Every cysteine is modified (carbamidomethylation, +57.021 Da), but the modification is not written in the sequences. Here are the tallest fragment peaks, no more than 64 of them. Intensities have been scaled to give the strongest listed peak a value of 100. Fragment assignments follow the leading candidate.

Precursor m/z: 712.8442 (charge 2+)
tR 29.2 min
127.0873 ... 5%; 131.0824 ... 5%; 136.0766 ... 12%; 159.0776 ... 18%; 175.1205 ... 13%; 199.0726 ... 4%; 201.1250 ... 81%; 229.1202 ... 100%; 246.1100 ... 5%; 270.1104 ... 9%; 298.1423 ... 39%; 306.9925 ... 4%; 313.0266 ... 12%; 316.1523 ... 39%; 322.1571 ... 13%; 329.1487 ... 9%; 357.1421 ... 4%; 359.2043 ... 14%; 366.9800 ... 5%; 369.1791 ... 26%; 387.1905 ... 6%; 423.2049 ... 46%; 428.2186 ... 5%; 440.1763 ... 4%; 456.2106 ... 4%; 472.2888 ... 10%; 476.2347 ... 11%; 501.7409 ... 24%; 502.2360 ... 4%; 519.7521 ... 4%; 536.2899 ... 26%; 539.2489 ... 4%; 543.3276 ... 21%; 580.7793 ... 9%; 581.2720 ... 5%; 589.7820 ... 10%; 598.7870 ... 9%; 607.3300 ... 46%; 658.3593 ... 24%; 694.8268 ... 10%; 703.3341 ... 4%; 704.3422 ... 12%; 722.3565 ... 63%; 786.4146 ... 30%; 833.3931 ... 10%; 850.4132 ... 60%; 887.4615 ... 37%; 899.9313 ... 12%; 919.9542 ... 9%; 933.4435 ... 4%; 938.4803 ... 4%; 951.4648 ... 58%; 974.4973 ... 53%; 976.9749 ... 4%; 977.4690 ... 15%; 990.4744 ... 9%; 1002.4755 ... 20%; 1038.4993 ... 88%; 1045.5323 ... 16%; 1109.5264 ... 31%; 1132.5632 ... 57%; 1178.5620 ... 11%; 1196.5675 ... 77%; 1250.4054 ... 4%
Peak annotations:
m/z 175.12: y1 +R
m/z 322.16: y2 +M(+15.99)
m/z 423.20: y3 +T
m/z 536.29: y4 +L
m/z 607.33: y5 +A
m/z 722.36: y6 +D
m/z 850.41: y7 +Q
m/z 951.46: y8 +T
m/z 476.23: y8^2
m/z 1038.50: y9 +S
m/z 519.75: y9^2
m/z 1109.53: y10 +A
m/z 1196.57: y11 +S
m/z 598.79: y11^2
m/z 229.12: b2 +VE
m/z 316.15: b3 +S
m/z 387.19: b4 +A
m/z 703.33: b7 +STQ
m/z 1002.48: b10 +DAL
m/z 359.20: y3-CH4SO
m/z 472.29: y4-CH4SO
m/z 543.33: y5-CH4SO
m/z 658.36: y6-CH4SO
m/z 704.34: y6-H2O
m/z 786.41: y7-CH4SO
m/z 833.39: y7-NH3
m/z 887.46: y8-CH4SO
m/z 974.50: y9-CH4SO
m/z 1045.53: y10-CH4SO
m/z 1132.56: y11-CH4SO
m/z 1178.56: y11-H2O
m/z 589.78: y11-H2O^2
m/z 298.14: b3-H2O
m/z 369.18: b4-H2O
m/z 456.21: b5-H2O
m/z 201.13: a2
m/z 131.08: int(SA-CO)
m/z 159.08: int(SA)
m/z 246.11: int(SAS)
m/z 428.22: int(QDAL)
Best candidate: VESASTQDALTM(+15.99)R [0.99]
Elemental formula: C56H97N17O24S | Theoretical neutral mass: 1423.6613 Da | Explained intensity: 87% | From protein: Tumor necrosis factor receptor superfamily member 19 (TNFRSF19, Q9NS68) | Organism: Homo sapiens | Measured neutral mass: 1423.674 Da | Order taken from the database: V1-E2

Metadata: Species: Homo sapiens. Peptide fragmentation: HCD.